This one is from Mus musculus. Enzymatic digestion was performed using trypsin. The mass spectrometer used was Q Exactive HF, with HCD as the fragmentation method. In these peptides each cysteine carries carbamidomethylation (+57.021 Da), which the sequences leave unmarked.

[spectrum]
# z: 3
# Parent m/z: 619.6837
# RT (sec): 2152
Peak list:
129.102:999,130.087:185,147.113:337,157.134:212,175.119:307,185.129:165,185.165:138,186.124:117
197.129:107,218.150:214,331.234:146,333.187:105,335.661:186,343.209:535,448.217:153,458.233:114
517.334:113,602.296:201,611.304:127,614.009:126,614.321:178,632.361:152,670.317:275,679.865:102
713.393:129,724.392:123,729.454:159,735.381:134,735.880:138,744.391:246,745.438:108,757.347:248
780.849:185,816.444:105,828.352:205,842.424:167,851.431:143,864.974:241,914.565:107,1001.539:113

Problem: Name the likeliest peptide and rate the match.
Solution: KPDSVSVETGKDAVILAK
ID confidence: 99%

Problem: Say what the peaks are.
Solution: y1-H2O+ at 129.102, y1+ at 147.113, y17++ at 864.974, y2+ at 218.150, y1-NH3+ at 130.087, b6+ at 614.321, b8+ at 842.424, y7+ at 729.454, y3+ at 331.234, b7+ at 713.393, p-NH3+++ at 614.009, y9+ at 914.565, y16++ at 816.444

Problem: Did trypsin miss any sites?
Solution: Missed cleavage count: 1; located after K11.

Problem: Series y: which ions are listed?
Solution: y1, y2, y3, y7, y9, y16 and y17.

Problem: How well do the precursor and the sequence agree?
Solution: By calculation the m/z is 619.6824, which means an error of +2.0 ppm.